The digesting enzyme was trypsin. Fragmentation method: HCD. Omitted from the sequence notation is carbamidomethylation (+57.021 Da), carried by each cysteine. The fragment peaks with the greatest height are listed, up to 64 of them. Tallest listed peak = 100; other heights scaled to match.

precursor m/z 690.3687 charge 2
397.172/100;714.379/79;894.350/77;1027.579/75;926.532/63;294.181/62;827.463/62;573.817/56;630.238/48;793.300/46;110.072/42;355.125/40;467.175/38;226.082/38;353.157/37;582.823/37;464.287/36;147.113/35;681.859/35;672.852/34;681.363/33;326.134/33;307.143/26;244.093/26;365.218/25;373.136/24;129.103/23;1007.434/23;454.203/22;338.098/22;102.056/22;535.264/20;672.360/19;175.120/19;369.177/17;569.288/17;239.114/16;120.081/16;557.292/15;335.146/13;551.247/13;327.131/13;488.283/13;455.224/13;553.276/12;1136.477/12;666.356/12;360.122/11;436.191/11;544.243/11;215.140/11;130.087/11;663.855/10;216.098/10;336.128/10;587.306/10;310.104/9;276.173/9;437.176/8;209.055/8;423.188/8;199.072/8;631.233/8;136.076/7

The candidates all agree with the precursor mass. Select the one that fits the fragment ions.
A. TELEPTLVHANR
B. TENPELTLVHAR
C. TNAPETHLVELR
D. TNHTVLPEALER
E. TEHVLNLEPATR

The answer is D. How many b and y ions does each candidate match? 1 for A, 1 for B, 3 for C, 12 for D and 1 for E.

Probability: 99%
Peak assignments: imm E at 102.056, imm H at 110.072, y1 at 175.120, b2-NH3 at 199.072, b2 at 216.098, b3-H2O at 335.146, b3-NH3 at 336.128, b3 at 353.157, b4-H2O at 436.191, b4-NH3 at 437.176, b4 at 454.203, y4 at 488.283, b5-H2O at 535.264, b5 at 553.276, y10-H2O(2+) at 573.817, y10(2+) at 582.823, b6 at 666.356, parent-H2O(2+) at 681.363, parent-NH3(2+) at 681.859, y6 at 714.379, y7 at 827.463, y8 at 926.532, y9 at 1027.579